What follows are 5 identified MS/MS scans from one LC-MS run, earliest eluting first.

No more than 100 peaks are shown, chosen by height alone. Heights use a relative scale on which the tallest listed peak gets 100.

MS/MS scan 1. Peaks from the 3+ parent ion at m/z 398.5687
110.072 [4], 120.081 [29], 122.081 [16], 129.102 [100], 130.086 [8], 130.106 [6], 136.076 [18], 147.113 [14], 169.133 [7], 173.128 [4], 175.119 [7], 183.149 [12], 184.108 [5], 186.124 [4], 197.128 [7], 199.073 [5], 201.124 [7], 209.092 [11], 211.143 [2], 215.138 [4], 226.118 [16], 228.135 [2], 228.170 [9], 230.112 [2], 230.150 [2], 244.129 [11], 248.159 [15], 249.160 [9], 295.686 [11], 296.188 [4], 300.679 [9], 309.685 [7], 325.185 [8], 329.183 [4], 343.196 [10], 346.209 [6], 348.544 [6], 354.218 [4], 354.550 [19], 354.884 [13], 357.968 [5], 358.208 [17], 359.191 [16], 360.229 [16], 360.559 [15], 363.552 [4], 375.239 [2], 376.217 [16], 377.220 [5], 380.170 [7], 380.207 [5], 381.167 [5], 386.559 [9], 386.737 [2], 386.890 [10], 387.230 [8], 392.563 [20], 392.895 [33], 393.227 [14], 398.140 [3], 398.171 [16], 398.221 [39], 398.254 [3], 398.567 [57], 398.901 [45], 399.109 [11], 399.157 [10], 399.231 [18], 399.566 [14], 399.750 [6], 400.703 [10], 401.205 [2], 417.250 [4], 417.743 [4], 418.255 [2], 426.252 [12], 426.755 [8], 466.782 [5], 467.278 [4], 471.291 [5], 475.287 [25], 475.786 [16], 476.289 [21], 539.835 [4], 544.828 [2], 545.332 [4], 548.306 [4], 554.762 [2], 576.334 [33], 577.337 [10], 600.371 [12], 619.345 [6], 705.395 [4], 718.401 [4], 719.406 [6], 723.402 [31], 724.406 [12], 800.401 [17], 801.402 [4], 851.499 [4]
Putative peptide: DKVKFTVQTK
Est. probability: 0.99
Precursor mass error: +2.3 ppm
Bond coverage: 9 of 9
Protein match: Sorting nexin-32 (SNX32, Q86XE0)
Position in protein: 38-47
Species: Homo sapiens
Marked peaks:
| m/z | ion |
|---|---|
| 120.08 | F immonium |
| 129.10 | y1-H2O |
| 130.09 | y1-NH3 |
| 130.11 | y1-H2O M+1 |
| 147.11 | y1 |
| 173.13 | internal-TV-CO |
| 201.12 | internal-TV |
| 226.12 | b2-H2O |
| 228.14 | internal-VQ |
| 228.17 | internal-KV |
| 230.11 | internal-QT |
| 230.15 | y2-H2O |
| 244.13 | b2 |
| 248.16 | y2 |
| 300.68 | b5-H2O^2 |
| 309.69 | b5^2 |
| 325.19 | b3-H2O |
| 329.18 | internal-TVQ |
| 343.20 | b3 |
| 358.21 | y3-H2O |
| 359.19 | y3-NH3 |
| 375.24 | internal-VKF |
| 376.22 | y3 |
| 377.22 | internal-KFT |
| 392.56 | parent-H2O^3 |
| 392.90 | parent-NH3^3 |
| 393.23 | parent-NH3^3 M+1 |
| 398.57 | parent^3 |
| 398.90 | parent^3 M+1 |
| 417.25 | y7-H2O^2 |
| 417.74 | y7-NH3^2 |
| 426.25 | y7^2 |
| 426.76 | y7^2 M+1 |
| 466.78 | y8-H2O^2 |
| 471.29 | b4 |
| 475.29 | y4 |
| 476.29 | internal-VKFT |
| 539.84 | y9^2 |
| 576.33 | y5 |
| 577.34 | y5 M+1 |
| 705.40 | y6-H2O |
| 719.41 | b6 |
| 723.40 | y6 |
| 724.41 | y6 M+1 |
| 851.50 | y7 |

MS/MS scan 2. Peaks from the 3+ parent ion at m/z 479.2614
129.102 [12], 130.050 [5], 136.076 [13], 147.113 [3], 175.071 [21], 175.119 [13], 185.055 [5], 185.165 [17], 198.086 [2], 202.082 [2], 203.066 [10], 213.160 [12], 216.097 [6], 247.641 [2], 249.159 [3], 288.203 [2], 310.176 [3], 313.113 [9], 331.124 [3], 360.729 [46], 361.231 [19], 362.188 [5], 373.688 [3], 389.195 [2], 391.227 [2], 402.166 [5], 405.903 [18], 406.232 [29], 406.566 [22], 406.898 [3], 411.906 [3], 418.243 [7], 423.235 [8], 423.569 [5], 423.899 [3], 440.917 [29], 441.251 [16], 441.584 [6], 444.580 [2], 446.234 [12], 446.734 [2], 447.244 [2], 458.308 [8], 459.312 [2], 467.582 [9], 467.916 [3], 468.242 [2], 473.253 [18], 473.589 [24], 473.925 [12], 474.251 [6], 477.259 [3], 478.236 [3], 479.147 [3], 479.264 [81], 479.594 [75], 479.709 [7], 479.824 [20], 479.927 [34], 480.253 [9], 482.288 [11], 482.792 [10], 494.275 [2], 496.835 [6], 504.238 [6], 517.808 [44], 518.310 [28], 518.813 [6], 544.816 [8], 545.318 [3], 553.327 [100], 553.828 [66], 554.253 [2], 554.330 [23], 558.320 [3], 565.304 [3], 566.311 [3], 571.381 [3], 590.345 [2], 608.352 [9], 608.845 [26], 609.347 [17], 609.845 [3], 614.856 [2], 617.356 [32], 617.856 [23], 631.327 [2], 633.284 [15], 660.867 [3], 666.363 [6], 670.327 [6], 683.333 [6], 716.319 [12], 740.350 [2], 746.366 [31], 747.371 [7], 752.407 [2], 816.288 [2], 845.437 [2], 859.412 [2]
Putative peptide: DSQAAKDLLYRR
Est. probability: 0.99
Precursor mass error: +3.1 ppm
Bond coverage: 9 of 11
Protein match: Sorting nexin-32 (SNX32, Q86XE0)
Position in protein: 299-310
Species: Homo sapiens
Marked peaks:
| m/z | ion |
|---|---|
| 136.08 | Y immonium |
| 175.07 | a2 |
| 175.12 | y1 |
| 185.06 | b2-H2O |
| 198.09 | internal-SQ-H2O |
| 203.07 | b2 |
| 216.10 | internal-SQ |
| 247.64 | y3^2 |
| 313.11 | b3-H2O |
| 331.12 | b3 |
| 360.73 | y5^2 |
| 361.23 | y5^2 M+1 |
| 402.17 | b4 |
| 411.91 | y10^3 |
| 418.24 | y6^2 |
| 440.92 | y11^3 |
| 441.25 | y11^3 M+1 |
| 441.58 | y11^3 M+2 |
| 473.25 | parent-H2O^3 |
| 473.59 | parent-NH3^3 |
| 473.93 | parent-NH3^3 M+1 |
| 477.26 | y3-NH3 |
| 482.29 | y7^2 |
| 482.79 | y7^2 M+1 |
| 494.28 | y3 |
| 517.81 | y8^2 |
| 518.31 | y8^2 M+1 |
| 518.81 | y8^2 M+2 |
| 544.82 | y9-NH3^2 |
| 545.32 | y9-NH3^2 M+1 |
| 553.33 | y9^2 |
| 553.83 | y9^2 M+1 |
| 554.33 | y9^2 M+2 |
| 590.35 | y4-NH3 |
| 608.35 | y10-H2O^2 |
| 608.85 | y10-NH3^2 |
| 609.35 | y10-NH3^2 M+1 |
| 609.85 | y10-NH3^2 M+2 |
| 617.36 | y10^2 |
| 617.86 | y10^2 M+1 |
| 631.33 | b11^2 |
| 660.87 | y11^2 |
| 716.32 | b7 |

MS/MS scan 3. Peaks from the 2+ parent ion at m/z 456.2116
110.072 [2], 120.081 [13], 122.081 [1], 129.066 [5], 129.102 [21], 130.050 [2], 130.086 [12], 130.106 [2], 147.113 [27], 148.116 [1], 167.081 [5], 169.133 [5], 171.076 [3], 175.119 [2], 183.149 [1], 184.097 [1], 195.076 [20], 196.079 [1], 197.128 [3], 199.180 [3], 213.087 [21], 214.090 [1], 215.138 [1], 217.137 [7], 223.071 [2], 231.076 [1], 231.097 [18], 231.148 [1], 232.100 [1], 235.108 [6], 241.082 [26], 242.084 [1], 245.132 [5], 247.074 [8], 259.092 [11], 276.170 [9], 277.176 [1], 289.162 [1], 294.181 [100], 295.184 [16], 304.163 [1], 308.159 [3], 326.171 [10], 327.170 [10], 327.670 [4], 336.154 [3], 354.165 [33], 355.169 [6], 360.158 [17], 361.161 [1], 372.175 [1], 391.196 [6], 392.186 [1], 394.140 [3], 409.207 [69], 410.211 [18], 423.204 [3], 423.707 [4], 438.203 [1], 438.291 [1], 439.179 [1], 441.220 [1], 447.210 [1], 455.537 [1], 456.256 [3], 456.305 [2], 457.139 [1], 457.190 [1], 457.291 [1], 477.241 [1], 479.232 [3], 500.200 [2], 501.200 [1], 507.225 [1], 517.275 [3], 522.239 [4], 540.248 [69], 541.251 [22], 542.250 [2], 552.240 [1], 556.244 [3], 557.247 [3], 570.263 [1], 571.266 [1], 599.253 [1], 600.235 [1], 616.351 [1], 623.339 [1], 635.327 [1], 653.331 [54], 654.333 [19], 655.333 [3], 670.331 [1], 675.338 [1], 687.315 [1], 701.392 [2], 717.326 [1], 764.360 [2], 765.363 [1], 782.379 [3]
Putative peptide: Q[Deamidated]ELMDFK
Est. probability: 0.99
Precursor mass error: -2.2 ppm
Bond coverage: 6 of 6
Protein match: Sorting nexin-32 (SNX32, Q86XE0)
Position in protein: 357-363
Species: Homo sapiens
Marked peaks:
| m/z | ion |
|---|---|
| 120.08 | F immonium |
| 129.10 | y1-H2O |
| 130.09 | y1-NH3 |
| 130.11 | y1-H2O M+1 |
| 147.11 | y1 |
| 148.12 | y1 M+1 |
| 217.14 | internal-LM-CO |
| 231.10 | a2 |
| 232.10 | a2 M+1 |
| 241.08 | b2-H2O |
| 242.08 | b2-H2O M+1 |
| 245.13 | internal-LM |
| 247.07 | internal-MD |
| 259.09 | b2 |
| 276.17 | y2-H2O |
| 277.18 | y2-H2O M+1 |
| 294.18 | y2 |
| 295.18 | y2 M+1 |
| 327.17 | y5^2 |
| 327.67 | y5^2 M+1 |
| 354.17 | b3-H2O |
| 355.17 | b3-H2O M+1 |
| 360.16 | internal-LMD |
| 361.16 | internal-LMD M+1 |
| 372.18 | b3 |
| 391.20 | y3-H2O |
| 392.19 | y3-NH3 |
| 394.14 | internal-MDF |
| 409.21 | y3 |
| 410.21 | y3 M+1 |
| 447.21 | parent-H2O^2 |
| 507.23 | internal-LMDF |
| 522.24 | y4-H2O |
| 540.25 | y4 |
| 541.25 | y4 M+1 |
| 542.25 | y4 M+2 |
| 600.24 | b5-H2O |
| 635.33 | y5-H2O |
| 653.33 | y5 |
| 654.33 | y5 M+1 |
| 655.33 | y5 M+2 |
| 764.36 | y6-H2O |
| 765.36 | y6-H2O M+1 |
| 782.38 | y6 |

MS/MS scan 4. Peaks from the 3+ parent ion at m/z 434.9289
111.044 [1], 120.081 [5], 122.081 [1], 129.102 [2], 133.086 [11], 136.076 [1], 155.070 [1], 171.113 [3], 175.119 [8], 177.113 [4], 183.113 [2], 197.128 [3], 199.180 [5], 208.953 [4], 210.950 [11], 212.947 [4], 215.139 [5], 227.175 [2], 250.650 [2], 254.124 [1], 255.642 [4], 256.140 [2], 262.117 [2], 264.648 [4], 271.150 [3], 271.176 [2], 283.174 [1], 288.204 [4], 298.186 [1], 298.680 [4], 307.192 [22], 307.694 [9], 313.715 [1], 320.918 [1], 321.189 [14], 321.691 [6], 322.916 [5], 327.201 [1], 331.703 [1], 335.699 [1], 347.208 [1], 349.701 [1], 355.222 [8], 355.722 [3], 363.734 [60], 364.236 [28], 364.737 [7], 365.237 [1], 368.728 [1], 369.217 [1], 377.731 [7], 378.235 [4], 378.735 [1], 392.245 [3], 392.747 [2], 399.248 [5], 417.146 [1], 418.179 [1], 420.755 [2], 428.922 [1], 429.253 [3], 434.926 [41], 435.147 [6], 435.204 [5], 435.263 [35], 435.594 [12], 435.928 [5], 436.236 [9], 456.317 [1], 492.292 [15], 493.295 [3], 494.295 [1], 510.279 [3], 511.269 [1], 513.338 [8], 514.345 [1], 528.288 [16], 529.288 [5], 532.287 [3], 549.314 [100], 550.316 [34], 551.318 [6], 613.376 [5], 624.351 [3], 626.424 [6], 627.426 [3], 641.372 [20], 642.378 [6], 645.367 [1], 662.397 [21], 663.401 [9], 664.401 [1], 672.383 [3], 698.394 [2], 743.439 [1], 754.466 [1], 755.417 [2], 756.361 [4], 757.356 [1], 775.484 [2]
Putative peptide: NRKELLGGFLR
Est. probability: 0.99
Precursor mass error: +6.2 ppm
Bond coverage: 8 of 10
Protein match: Sorting nexin-32 (SNX32, Q86XE0)
Position in protein: 173-183
Species: Homo sapiens
Marked peaks:
| m/z | ion |
|---|---|
| 120.08 | F immonium |
| 171.11 | internal-LG |
| 175.12 | y1 |
| 199.18 | internal-LL-CO |
| 227.18 | internal-LL |
| 254.12 | b2-NH3 |
| 255.64 | b4-H2O^2 |
| 262.12 | internal-GGF |
| 264.65 | b4^2 |
| 271.15 | b2 |
| 271.18 | y2-NH3 |
| 288.20 | y2 |
| 321.19 | b5^2 |
| 321.69 | b5^2 M+1 |
| 331.70 | y6^2 |
| 368.73 | b6-H2O^2 |
| 369.22 | b6-NH3^2 |
| 377.73 | b6^2 |
| 378.24 | b6^2 M+1 |
| 378.74 | b6^2 M+2 |
| 399.25 | b3 |
| 428.92 | parent-H2O^3 |
| 429.25 | parent-NH3^3 |
| 434.93 | parent^3 |
| 435.26 | parent^3 M+1 |
| 435.59 | parent^3 M+2 |
| 435.93 | parent^3 M+3 |
| 492.29 | y4 |
| 493.30 | y4 M+1 |
| 494.30 | y4 M+2 |
| 510.28 | b4-H2O |
| 528.29 | b4 |
| 529.29 | b4 M+1 |
| 532.29 | y5-NH3 |
| 549.31 | y5 |
| 550.32 | y5 M+1 |
| 551.32 | y5 M+2 |
| 613.38 | a5 |
| 624.35 | b5-NH3 |
| 641.37 | b5 |
| 642.38 | b5 M+1 |
| 645.37 | y6-NH3 |
| 662.40 | y6 |
| 663.40 | y6 M+1 |
| 664.40 | y6 M+2 |
| 775.48 | y7 |

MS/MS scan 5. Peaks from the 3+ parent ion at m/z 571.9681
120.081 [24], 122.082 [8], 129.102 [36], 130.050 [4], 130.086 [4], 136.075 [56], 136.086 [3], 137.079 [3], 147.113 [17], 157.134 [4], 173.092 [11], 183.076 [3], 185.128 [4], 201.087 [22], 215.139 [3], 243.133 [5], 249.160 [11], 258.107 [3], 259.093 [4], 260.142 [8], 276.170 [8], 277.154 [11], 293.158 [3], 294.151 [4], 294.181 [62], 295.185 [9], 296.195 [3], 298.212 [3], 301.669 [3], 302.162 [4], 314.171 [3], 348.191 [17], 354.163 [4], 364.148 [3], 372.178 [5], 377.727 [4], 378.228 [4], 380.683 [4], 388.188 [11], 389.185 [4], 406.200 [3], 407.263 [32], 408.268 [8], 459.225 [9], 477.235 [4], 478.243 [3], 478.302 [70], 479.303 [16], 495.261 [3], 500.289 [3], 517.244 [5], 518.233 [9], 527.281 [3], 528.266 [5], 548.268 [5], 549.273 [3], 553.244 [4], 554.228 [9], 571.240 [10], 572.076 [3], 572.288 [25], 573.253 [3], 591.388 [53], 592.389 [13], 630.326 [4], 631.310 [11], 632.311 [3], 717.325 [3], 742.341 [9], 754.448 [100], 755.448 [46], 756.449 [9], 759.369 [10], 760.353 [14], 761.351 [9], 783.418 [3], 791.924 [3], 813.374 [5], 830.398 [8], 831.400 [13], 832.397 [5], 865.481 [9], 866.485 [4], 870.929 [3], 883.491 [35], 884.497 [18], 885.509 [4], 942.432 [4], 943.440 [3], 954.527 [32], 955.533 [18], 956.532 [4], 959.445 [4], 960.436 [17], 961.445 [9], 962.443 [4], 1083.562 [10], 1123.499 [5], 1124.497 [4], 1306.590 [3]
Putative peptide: MKQ[Deamidated]ELEAEYLAIFK
Est. probability: 0.99
Precursor mass error: +7.6 ppm
Bond coverage: 13 of 13
Marked peaks:
| m/z | ion |
|---|---|
| 120.08 | F immonium |
| 129.10 | y1-H2O |
| 130.09 | y1-NH3 |
| 136.08 | Y immonium |
| 137.08 | Y immonium M+1 |
| 147.11 | y1 |
| 157.13 | internal-LA-CO |
| 173.09 | internal-EA-CO |
| 183.08 | internal-EA-H2O |
| 185.13 | internal-LA |
| 201.09 | internal-EA |
| 215.14 | internal-EL-CO |
| 243.13 | internal-EL |
| 259.09 | internal-Q[Deamidated]E |
| 260.14 | b2 |
| 276.17 | y2-H2O |
| 277.15 | y2-NH3 |
| 294.18 | y2 |
| 295.19 | y2 M+1 |
| 296.20 | y5^2 |
| 298.21 | internal-LAI |
| 314.17 | internal-LEA |
| 348.19 | internal-YLA |
| 354.16 | internal-Q[Deamidated]EL-H2O |
| 364.15 | internal-AEY |
| 372.18 | internal-Q[Deamidated]EL |
| 377.73 | y6^2 |
| 378.23 | y6^2 M+1 |
| 380.68 | b6^2 |
| 388.19 | internal-EYL-H2O |
| 389.19 | b3 |
| 406.20 | internal-EYL |
| 407.26 | y3 |
| 408.27 | y3 M+1 |
| 477.24 | internal-AEYL |
| 478.30 | y4 |
| 479.30 | y4 M+1 |
| 518.23 | b4 |
| 553.24 | b9-H2O^2 |
| 591.39 | y5 |
| 592.39 | y5 M+1 |
| 631.31 | b5 |
| 632.31 | b5 M+1 |
| 742.34 | b6-H2O |
| 754.45 | y6 |
| 755.45 | y6 M+1 |
| 756.45 | y6 M+2 |
| 760.35 | b6 |
| 761.35 | b6 M+1 |
| 791.92 | y13^2 |
| 813.37 | b7-H2O |
| 831.40 | b7 |
| 832.40 | b7 M+1 |
| 865.48 | y7-H2O |
| 866.49 | y7-H2O M+1 |
| 883.49 | y7 |
| 884.50 | y7 M+1 |
| 885.51 | y7 M+2 |
| 942.43 | b8-H2O |
| 943.44 | b8-H2O M+1 |
| 954.53 | y8 |
| 955.53 | y8 M+1 |
| 956.53 | y8 M+2 |
| 960.44 | b8 |
| 961.45 | b8 M+1 |
| 962.44 | b8 M+2 |
| 1083.56 | y9 |
| 1123.50 | b9 |
| 1124.50 | b9 M+1 |

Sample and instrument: The sample was sourced from Homo sapiens. The sample was digested using trypsin. The data were collected using HCD fragmentation.